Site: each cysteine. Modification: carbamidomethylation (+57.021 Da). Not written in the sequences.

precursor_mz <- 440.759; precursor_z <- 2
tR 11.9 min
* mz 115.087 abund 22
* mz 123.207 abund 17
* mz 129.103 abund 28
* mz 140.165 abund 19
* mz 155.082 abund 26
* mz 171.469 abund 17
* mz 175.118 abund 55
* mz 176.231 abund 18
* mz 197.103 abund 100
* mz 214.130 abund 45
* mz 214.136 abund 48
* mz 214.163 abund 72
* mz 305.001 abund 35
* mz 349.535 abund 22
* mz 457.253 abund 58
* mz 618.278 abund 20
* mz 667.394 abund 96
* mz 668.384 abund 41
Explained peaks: y1 +R = 175.118 | y5 = 457.253 | y7 +PL = 667.394 | b2 +GR = 214.130 | b2-NH3 = 197.103 | int. PG = 155.082
Call: GRPLPGAGR (prob. 90%)
Modified residues: none | Backbone bonds with an ion: 3 of 8 | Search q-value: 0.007 | Observed mass: 879.503 Da

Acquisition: Sample origin: Mycobacterium tuberculosis. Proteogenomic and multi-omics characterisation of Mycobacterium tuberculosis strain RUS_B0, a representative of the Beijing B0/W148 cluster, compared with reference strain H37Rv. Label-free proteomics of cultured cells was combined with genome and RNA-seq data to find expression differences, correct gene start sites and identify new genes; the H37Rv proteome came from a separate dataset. Experimental condition: material: cells; medium: Middlebrook 7H9 with OADC; extract: whole-cell lysate, in-gel trypsin digest. The proteins had been digested by trypsin. The instrument was Q Exactive.